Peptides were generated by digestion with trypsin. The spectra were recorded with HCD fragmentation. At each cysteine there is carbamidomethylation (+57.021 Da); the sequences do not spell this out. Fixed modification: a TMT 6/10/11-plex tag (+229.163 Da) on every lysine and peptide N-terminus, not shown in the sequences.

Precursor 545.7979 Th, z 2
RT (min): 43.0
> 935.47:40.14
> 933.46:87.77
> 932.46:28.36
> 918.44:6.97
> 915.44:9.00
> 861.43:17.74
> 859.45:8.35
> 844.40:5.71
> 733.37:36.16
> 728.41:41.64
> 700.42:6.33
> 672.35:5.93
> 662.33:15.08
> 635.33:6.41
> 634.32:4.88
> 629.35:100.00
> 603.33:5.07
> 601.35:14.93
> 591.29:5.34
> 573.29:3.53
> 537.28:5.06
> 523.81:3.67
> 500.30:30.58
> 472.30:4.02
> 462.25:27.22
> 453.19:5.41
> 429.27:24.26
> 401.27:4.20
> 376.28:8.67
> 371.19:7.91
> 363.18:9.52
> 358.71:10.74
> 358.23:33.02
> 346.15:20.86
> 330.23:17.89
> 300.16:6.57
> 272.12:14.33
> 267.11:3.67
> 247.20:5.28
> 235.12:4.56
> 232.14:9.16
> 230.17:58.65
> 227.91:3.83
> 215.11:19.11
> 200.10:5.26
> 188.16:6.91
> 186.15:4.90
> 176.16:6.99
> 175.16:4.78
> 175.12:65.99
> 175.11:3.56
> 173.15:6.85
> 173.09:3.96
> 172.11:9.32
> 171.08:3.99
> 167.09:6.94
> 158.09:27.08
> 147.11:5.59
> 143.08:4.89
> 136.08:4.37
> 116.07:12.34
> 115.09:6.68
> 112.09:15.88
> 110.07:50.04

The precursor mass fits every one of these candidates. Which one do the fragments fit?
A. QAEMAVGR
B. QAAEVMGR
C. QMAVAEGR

B, namely QAAEVMGR. Counting the matched b and y ions gives 7 for A, 13 for B and 5 for C.

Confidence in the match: 0.99
Interpreted peaks:
imm R-NH3	112.09
internal AA-CO	115.09
internal AA	143.08
y1-NH3	158.09
y1	175.12
y2-NH3	215.11
intact tag	230.17
y2	232.14
internal AAE	272.12
internal AEV	300.16
a1	330.23
y3-NH3	346.15
b1	358.23
y3	363.18
internal AAEV	371.19
a2	401.27
b2	429.27
y4	462.25
a3	472.30
b3	500.30
precursor-NH3²⁺	537.28
y5	591.29
a4	601.35
b4	629.35
y6	662.33
a5	700.42
b5	728.41
y7	733.37
b6	859.45